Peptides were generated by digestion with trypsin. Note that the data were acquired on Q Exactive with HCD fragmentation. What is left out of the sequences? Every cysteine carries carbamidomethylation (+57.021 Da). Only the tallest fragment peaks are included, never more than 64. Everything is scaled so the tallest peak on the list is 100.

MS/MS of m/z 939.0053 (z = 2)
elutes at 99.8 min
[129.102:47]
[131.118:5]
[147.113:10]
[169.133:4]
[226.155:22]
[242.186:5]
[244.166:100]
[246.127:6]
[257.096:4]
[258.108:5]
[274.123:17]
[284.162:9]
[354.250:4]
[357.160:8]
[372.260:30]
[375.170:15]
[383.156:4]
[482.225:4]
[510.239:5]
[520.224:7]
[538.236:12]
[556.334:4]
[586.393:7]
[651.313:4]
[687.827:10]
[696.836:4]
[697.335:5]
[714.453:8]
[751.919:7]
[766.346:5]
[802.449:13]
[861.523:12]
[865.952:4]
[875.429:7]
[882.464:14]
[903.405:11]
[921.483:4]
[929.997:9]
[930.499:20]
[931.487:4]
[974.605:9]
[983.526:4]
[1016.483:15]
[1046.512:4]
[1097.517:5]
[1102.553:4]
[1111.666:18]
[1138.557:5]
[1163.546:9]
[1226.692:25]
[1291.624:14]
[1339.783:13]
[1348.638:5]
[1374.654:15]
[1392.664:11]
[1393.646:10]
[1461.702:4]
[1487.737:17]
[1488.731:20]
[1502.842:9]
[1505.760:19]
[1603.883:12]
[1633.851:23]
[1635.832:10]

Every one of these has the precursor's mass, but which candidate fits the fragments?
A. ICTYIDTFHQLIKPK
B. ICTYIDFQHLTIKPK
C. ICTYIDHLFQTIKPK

C. The matched b and y ions number 22 for A, 24 for B and 30 for C.

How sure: high
Labelled peaks: 129.102: y1-H2O; 147.113: y1; 226.155: y2-H2O; 242.186: int IK; 244.166: y2; 246.127: a2; 274.123: b2; 354.250: y3-H2O; 357.160: b3-H2O; 372.260: y3; 375.170: b3; 510.239: a4; 520.224: b4-H2O; 538.236: b4; 556.334: y9^2; 586.393: y5; 651.313: b5; 687.827: b11-H2O^2; 696.836: b11^2; 697.335: b11^2 13C; 714.453: y6; 751.919: y12^2; 766.346: b6; 802.449: y13^2; 861.523: y7; 865.952: b14^2; 882.464: y14^2; 903.405: b7; 929.997: precursor-H2O^2; 930.499: precursor-NH3^2; 974.605: y8; 1016.483: b8; 1111.666: y9; 1163.546: b9; 1226.692: y10; 1291.624: b10; 1339.783: y11; 1374.654: b11-H2O; 1392.664: b11; 1487.737: b12-H2O; 1488.731: b12-NH3; 1502.842: y12; 1505.760: b12; 1603.883: y13; 1633.851: b13